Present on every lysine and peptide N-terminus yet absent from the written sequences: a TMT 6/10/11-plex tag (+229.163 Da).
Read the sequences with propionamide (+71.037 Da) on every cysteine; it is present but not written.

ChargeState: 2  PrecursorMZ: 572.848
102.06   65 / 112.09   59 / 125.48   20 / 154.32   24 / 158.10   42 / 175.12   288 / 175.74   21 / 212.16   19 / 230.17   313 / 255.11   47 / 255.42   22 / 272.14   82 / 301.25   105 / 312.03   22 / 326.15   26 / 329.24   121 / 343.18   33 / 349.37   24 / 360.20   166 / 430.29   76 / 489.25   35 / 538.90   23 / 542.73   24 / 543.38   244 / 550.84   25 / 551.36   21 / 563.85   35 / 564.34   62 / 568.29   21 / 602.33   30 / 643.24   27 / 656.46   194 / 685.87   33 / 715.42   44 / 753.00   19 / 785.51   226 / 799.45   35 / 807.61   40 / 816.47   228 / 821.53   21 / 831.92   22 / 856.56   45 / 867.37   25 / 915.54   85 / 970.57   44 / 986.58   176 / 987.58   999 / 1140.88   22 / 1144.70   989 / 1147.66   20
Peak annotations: 175.12 y1; 360.20 y3; 489.25 y4; 602.33 y5; 715.42 y6; 816.47 y7; 329.24 b1; 430.29 b2; 543.38 b3; 656.46 b4; 785.51 b5; 158.10 y1-NH3; 272.14 y2-NH3; 343.18 y3-NH3; 799.45 y7-NH3; 301.25 a1; 563.85 precursor-H2O++; 564.34 precursor-NH3++; 1144.70 precursor; 102.06 imm. E; 112.09 imm. R-NH3; 230.17 cleaved tag
Proposed peptide: VTLLEANR - near certain
Modified residues: only the fixed ones; Molecular formula: C47[13C]4H90N13[15N]O15; Explained intensity: 64%; Backbone bonds with an ion: 6 of 7; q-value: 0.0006; Precursor neutral mass: 1143.681 Da

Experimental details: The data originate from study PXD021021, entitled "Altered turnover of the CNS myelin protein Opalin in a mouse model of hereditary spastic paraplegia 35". This one is from Mus musculus. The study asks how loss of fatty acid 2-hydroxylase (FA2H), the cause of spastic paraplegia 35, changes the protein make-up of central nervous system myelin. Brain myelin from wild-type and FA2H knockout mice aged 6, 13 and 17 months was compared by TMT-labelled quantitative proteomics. Conditions of this sample: material: brain myelin; mixed conditions: wild type and FA2H knockout at 6, 13 and 17 months. Protease used: trypsin. Instrument = LTQ Orbitrap Velos. The peak lists were processed by MaxQuant, which moves fragments of known charge to their 1+ m/z.